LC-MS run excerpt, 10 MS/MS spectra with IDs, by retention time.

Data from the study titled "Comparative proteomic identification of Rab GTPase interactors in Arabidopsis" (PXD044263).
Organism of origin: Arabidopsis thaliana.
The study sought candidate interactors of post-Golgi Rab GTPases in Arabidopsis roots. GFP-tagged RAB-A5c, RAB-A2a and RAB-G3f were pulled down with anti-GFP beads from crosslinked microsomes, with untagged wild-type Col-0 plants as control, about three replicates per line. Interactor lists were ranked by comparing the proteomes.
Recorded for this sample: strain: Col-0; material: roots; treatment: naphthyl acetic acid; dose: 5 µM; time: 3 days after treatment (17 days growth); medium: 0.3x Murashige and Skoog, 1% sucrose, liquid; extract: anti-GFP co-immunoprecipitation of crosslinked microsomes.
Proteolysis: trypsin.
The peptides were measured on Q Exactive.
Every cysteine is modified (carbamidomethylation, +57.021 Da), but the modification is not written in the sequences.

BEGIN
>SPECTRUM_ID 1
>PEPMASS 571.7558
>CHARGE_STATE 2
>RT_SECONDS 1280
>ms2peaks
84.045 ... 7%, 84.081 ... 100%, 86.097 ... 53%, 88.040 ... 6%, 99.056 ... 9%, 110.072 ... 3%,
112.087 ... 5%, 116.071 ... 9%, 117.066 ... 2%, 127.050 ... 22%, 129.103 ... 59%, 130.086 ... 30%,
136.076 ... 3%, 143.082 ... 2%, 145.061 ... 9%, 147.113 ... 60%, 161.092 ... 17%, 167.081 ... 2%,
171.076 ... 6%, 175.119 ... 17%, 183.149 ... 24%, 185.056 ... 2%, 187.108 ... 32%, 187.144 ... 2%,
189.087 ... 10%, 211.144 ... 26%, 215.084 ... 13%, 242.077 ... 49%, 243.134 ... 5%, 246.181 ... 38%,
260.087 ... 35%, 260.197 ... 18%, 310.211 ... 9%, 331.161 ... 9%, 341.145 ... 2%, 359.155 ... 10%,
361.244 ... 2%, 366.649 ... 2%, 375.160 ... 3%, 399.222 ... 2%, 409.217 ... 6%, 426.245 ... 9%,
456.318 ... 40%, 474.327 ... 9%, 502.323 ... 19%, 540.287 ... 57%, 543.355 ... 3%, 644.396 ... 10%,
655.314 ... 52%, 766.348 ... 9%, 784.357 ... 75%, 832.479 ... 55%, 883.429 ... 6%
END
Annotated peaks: 175.119 y1, 426.245 y4, 540.287 y6, 655.314 y7, 784.357 y8, 883.429 y9, 145.061 b2, 260.087 b3, 359.155 b4, 409.217 y4-NH3, 766.348 y8-H2O, 127.050 b2-H2O, 242.077 b3-H2O, 341.145 b4-H2O, 117.066 a2, 331.161 a4, 84.045 immonium E-H2O, 88.040 immonium D, 112.087 immonium R-NH3
Best match: GSDVEDGGPGPR [0.99]

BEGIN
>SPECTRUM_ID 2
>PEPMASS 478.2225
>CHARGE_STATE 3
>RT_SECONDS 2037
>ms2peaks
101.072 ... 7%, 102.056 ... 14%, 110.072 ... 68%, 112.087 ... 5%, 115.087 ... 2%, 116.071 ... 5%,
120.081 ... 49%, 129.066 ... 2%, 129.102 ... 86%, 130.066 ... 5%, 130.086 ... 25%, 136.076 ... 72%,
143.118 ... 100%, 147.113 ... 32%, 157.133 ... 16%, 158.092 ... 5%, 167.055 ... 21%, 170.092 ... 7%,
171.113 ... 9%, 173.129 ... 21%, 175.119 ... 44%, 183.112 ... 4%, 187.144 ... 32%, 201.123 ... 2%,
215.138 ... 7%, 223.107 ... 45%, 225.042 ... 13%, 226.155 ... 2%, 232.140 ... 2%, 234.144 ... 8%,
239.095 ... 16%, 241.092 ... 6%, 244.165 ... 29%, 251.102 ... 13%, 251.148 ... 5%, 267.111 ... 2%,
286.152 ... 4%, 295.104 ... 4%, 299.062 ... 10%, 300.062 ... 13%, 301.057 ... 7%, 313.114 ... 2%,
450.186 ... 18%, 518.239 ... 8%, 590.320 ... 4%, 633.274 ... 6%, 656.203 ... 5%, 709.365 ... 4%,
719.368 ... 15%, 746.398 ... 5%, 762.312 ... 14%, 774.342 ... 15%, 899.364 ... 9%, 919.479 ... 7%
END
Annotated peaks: 147.113 y1, 244.165 y2, 518.239 y4, 633.274 y5, 762.312 y6, 899.364 y7, 450.186 y7 2+, 171.113 b2, 129.102 y1-H2O, 130.086 y1-NH3, 226.155 y2-H2O, 143.118 a2, 173.129 int(LS-CO), 183.112 int(LS-H2O), 201.123 int(LS), 223.107 int(SY-CO), 251.102 int(SY), 251.148 int(LH), 267.111 int(HE), 102.056 immonium E, 110.072 immonium H, 136.076 immonium Y
Best match: GLSYLHEDCNPK [0.99]

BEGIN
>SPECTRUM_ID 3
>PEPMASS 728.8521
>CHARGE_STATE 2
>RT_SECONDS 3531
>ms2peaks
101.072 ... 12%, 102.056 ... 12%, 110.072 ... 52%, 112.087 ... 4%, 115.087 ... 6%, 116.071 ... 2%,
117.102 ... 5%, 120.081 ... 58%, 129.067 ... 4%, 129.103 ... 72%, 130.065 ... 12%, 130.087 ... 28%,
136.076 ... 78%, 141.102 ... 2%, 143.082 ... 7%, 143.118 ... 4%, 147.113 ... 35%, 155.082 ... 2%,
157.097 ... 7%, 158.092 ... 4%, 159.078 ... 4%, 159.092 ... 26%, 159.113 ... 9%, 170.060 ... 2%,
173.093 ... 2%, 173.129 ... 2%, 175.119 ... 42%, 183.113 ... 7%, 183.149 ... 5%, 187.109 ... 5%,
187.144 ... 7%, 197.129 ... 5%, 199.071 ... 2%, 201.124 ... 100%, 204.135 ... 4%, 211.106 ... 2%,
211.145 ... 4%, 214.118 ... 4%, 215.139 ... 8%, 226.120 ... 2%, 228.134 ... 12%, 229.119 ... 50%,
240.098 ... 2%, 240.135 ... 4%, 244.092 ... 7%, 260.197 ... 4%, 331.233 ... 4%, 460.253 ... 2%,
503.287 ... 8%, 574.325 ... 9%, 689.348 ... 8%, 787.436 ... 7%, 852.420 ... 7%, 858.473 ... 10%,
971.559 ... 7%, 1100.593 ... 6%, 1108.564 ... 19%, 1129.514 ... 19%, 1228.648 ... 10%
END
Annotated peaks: 147.113 y1, 260.197 y2, 331.233 y3, 503.287 y5, 574.325 y6, 689.348 y7, 852.420 y8, 1129.514 y11, 229.119 b2, 129.103 y1-H2O, 130.087 y1-NH3, 211.106 b2-H2O, 201.124 a2, 101.072 int(AG-CO), 129.067 int(AG), 157.097 int(VG), 214.118 int(VGG), 244.092 int(DAG), 136.076 immonium Y
Best match: DLVGGYYDAGDAIK [0.99]

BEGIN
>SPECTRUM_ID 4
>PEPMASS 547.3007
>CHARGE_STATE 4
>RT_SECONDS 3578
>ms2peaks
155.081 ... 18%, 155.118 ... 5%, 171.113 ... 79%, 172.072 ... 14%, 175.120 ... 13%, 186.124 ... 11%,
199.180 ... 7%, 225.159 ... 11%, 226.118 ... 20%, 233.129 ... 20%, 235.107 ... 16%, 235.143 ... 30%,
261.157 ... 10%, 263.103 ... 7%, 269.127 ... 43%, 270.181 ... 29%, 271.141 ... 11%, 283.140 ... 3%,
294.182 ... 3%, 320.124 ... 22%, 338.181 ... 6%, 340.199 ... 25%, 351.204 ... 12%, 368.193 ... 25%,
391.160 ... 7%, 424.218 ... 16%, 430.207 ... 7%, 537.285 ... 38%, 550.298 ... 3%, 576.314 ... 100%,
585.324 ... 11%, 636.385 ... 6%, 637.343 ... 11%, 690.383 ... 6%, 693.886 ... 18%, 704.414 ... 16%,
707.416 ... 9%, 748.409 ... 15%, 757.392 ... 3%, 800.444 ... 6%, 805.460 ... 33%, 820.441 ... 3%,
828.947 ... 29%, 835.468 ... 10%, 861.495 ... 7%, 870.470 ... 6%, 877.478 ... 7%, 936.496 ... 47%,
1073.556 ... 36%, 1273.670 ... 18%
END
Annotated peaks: 294.182 y2, 351.204 y3, 576.314 y5, 704.414 y6, 805.460 y7, 936.496 y8, 1073.556 y9, 537.285 y9 2+, 1273.670 y11, 637.343 y11 2+, 693.886 y12 2+, 828.947 y15 2+, 877.478 y16 2+, 585.324 y16 3+, 171.113 b2, 270.181 b3, 800.444 b8, 820.441 y15-NH3 2+, 155.081 int(PG), 172.072 int(GN), 226.118 int(PQ), 269.127 int(PGN), 271.141 int(GNV), 283.140 int(PQG), 338.181 int(SLH), 368.193 int(PGNV), 430.207 int(PQGF)
Best match: VAVYPGNVLSLHMTKPQGFK [0.99]

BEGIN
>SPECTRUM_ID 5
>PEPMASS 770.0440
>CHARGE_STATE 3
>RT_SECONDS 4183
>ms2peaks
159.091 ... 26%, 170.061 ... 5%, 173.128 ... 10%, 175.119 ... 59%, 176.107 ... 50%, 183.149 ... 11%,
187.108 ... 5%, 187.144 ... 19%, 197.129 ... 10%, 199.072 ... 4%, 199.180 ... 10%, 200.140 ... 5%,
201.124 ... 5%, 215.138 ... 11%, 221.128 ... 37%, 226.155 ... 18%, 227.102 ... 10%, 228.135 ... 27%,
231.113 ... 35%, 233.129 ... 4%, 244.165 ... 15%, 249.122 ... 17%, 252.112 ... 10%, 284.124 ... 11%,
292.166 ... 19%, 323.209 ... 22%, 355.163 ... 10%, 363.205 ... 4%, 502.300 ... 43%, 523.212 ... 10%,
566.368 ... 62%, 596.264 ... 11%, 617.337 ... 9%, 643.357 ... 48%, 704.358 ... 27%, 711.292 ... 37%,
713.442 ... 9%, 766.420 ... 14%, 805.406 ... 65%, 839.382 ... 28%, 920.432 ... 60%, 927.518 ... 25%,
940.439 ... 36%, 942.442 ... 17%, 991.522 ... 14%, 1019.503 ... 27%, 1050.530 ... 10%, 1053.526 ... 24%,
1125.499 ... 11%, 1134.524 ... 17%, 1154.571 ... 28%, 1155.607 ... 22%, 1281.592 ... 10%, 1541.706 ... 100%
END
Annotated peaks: 175.119 y1, 502.300 y4, 704.358 y6, 805.406 y7, 920.432 y8, 1019.503 y9, 1134.524 y10, 1281.592 y11, 1541.706 y13, 249.122 b2, 231.113 b2-H2O, 221.128 a2, 173.128 int(TV-CO), 201.124 int(TV), 226.155 int(KP), 228.135 int(VGA), 292.166 int(YK), 363.205 int(AYK)
Best match: FTVGAYKPYFDVDTSDVVER [0.99]

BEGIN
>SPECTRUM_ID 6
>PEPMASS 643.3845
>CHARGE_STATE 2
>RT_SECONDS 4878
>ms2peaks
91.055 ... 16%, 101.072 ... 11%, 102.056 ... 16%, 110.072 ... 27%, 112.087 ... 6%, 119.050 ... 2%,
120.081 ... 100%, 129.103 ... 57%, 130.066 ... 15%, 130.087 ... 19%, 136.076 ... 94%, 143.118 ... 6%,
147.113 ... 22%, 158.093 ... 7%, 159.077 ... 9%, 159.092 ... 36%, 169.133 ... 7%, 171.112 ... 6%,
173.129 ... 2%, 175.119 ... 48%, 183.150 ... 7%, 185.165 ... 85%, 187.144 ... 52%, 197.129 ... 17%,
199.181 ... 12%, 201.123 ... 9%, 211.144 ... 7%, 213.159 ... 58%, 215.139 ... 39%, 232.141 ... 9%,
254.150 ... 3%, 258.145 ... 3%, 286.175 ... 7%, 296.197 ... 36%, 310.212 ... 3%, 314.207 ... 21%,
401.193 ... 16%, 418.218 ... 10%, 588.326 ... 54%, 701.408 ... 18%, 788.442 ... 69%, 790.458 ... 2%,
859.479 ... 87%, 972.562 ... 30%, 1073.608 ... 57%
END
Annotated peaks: 175.119 y1, 232.141 y2, 418.218 y3, 588.326 y5, 701.408 y6, 788.442 y7, 859.479 y8, 972.562 y9, 1073.608 y10, 213.159 b2, 314.207 b3, 158.093 y1-NH3, 401.193 y3-NH3, 296.197 b3-H2O, 185.165 a2, 143.118 int(LG-CO), 159.077 int(AS), 171.112 int(LG), 173.129 int(SL-CO), 187.144 int(LT-CO), 197.129 int(LT-H2O), 201.123 int(SL), 215.139 int(LT), 258.145 int(SLG), 286.175 int(TLA), 112.087 immonium R-NH3, 159.092 immonium W
Best match: VLTLASLGIWGR [0.99]

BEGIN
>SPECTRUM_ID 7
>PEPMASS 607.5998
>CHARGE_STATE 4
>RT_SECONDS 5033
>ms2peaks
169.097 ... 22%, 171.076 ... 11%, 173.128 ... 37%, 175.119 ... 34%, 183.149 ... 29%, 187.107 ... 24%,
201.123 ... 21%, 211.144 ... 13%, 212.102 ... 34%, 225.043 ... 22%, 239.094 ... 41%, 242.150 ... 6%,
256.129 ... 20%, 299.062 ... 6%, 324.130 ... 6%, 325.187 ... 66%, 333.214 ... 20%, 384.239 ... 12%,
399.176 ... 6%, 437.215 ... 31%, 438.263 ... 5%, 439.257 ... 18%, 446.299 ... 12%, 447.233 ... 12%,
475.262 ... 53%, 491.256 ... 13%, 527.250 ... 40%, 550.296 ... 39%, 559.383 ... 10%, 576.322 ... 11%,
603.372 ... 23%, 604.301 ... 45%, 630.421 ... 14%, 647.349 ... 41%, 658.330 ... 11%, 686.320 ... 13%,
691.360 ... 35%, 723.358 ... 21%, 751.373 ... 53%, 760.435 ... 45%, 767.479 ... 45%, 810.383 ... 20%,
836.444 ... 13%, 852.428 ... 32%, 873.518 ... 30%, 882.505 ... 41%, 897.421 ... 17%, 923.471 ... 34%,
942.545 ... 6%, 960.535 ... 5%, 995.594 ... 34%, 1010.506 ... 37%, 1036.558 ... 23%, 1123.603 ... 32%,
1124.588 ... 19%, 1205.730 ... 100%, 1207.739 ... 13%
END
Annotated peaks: 333.214 y3, 446.299 y4, 559.383 y5, 630.421 y6, 767.479 y7, 384.239 y7 2+, 882.505 y8, 995.594 y9, 1205.730 y11, 603.372 y11 2+, 187.107 b2, 169.097 b2-H2O, 256.129 b3-H2O, 324.130 int(DHA), 325.187 int(PNL), 399.176 int(FNH), 437.215 int(LDHA), 439.257 int(PLLD), 647.349 int(PLLDHA)
Best match: VSSLFNHPNLLPLLDHAIISVK [0.90]

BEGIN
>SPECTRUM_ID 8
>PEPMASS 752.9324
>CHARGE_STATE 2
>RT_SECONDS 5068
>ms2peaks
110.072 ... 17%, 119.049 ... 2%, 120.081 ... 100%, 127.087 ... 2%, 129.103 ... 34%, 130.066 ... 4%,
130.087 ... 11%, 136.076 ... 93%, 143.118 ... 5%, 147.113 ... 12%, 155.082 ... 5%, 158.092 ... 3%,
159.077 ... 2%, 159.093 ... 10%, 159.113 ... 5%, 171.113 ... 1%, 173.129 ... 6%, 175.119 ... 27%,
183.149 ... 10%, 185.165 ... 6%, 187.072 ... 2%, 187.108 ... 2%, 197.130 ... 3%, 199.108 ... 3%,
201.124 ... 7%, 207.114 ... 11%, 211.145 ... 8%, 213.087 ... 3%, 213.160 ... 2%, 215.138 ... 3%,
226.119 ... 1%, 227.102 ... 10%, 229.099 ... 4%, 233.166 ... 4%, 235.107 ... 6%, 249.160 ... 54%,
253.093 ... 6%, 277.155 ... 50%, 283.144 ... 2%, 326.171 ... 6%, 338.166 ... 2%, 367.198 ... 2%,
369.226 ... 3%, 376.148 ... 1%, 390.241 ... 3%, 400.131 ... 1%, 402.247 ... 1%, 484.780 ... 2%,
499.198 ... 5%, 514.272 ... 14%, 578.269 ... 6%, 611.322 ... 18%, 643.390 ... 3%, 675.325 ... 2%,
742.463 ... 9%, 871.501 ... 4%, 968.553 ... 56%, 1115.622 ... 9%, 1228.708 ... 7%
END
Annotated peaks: 175.119 y1, 402.247 y3, 643.390 y5, 742.463 y6, 871.501 y7, 968.553 y8, 484.780 y8 2+, 1115.622 y9, 1228.708 y10, 277.155 b2, 390.241 b3, 158.092 y1-NH3, 249.160 a2, 185.165 int(VI-CO), 199.108 int(PE-CO), 213.160 int(VI), 227.102 int(PE), 326.171 int(PEV), 120.081 immonium F, 136.076 immonium Y
Best match: YILFPEVIQNLR [0.99]

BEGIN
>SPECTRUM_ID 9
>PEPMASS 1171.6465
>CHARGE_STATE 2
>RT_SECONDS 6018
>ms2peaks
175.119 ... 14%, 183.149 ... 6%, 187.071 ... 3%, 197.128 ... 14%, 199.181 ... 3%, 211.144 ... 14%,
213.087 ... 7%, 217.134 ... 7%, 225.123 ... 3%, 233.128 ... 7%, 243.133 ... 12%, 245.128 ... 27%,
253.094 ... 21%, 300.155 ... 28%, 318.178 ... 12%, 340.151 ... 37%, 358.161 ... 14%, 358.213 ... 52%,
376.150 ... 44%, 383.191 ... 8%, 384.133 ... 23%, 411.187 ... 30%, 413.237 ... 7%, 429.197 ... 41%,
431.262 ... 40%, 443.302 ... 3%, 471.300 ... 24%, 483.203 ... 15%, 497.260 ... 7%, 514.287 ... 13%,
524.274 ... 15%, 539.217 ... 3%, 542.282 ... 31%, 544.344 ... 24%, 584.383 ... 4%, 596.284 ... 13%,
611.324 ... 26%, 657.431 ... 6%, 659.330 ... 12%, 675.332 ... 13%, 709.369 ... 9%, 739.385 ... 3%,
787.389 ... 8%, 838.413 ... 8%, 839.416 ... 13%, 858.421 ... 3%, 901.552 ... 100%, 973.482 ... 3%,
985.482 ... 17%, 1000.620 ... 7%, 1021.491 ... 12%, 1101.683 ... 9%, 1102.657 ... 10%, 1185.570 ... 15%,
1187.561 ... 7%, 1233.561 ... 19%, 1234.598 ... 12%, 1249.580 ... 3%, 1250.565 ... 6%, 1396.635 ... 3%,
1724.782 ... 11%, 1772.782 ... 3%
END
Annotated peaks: 318.178 y3, 431.262 y4, 544.344 y5, 657.431 y6, 901.552 y8, 1000.620 y9, 243.133 b2, 358.161 b3, 429.197 b4, 542.282 b5, 225.123 b2-H2O, 340.151 b3-H2O, 411.187 b4-H2O, 524.274 b5-H2O, 839.416 b8-H2O, 514.287 a5, 187.071 int(DA), 197.128 int(VP), 217.134 int(PF-CO), 245.128 int(PF), 300.155 int(LDA), 358.213 int(PFL), 413.237 int(LDAL), 471.300 int(PFLI), 584.383 int(PFLIL)
Best match: ELDALLSDEALATVPFLILGNK [0.99]

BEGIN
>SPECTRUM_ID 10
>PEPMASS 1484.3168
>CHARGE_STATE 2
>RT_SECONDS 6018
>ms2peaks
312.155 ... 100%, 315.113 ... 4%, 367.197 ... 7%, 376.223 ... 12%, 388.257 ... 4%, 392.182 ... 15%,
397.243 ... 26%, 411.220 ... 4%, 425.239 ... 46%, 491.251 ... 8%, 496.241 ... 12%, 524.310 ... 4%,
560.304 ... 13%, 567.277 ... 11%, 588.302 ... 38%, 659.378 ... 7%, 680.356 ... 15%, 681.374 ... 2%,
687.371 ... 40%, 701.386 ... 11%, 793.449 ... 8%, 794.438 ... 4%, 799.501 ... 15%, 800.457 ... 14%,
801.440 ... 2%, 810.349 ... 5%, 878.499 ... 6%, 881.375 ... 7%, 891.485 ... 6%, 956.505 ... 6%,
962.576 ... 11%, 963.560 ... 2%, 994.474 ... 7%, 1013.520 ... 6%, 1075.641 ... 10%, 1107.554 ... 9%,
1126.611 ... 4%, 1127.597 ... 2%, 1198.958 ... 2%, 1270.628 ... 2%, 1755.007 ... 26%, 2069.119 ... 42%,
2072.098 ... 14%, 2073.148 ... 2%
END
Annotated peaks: 388.257 y3, 799.501 y7, 962.576 y8, 1755.007 y16, 2069.119 y19, 524.310 b5, 800.457 b7, 312.155 int(PVD), 315.113 int(PGC), 367.197 int(PPTA), 376.223 int(IYV), 392.182 int(DIY), 425.239 int(PVDI), 491.251 int(VDIY), 496.241 int(PPTAE), 567.277 int(PPTAEA), 588.302 int(PVDIY), 687.371 int(PVDIYV)
Best match: IVPVDIYVPGCPPTAEALLYGLLQLQK [0.90]
Protein match: NADH dehydrogenase [ubiquinone] iron-sulfur protein 7, mitochondrial (At5g11770, Q42577)
Protein's organism: Arabidopsis thaliana